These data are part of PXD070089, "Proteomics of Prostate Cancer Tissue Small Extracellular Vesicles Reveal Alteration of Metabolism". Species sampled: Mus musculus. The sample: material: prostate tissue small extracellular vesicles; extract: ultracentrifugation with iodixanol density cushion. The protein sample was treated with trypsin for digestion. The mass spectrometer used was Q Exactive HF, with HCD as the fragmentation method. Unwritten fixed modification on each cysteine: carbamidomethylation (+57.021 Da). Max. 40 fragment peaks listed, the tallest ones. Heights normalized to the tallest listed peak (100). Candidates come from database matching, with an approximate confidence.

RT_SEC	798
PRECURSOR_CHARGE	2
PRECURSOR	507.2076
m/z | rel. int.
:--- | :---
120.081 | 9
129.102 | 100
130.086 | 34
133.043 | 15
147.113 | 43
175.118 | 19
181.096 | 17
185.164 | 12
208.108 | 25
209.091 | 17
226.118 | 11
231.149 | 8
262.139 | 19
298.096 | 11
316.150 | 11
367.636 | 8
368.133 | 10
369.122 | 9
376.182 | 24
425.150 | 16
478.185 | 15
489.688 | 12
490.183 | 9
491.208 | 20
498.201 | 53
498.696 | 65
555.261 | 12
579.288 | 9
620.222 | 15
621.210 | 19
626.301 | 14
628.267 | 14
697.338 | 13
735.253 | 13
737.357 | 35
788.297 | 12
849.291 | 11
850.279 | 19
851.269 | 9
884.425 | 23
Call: QPCHDNDK
Probability correct: 99%
Mods: only the fixed ones
Calculated mass: 1012.4032 Da
Error: -2.6 ppm
Cleavages seen: 6 of 7
Organism: Mus musculus
Measured neutral mass: 1012.401 Da
Specificity: one end was not made by the enzyme
Stretches of unproven order: Q1-P2
Assigned peaks: 129.102 = y1-H2O, 130.086 = y1-NH3, 133.043 = imm C(cam), 147.113 = y1, 208.108 = b2-H2O, 209.091 = b2-NH3, 226.118 = b2, 262.139 = y2, 298.096 = internal CH, 367.636 = b6-H2O++, 369.122 = b3-NH3, 376.182 = y3, 425.150 = b7-H2O++, 491.208 = y4, 498.201 = p-H2O++, 498.696 = p-NH3++, 620.222 = b5-H2O, 621.210 = b5-NH3, 628.267 = y5, 735.253 = b6-NH3, 788.297 = y6, 849.291 = b7-H2O, 850.279 = b7-NH3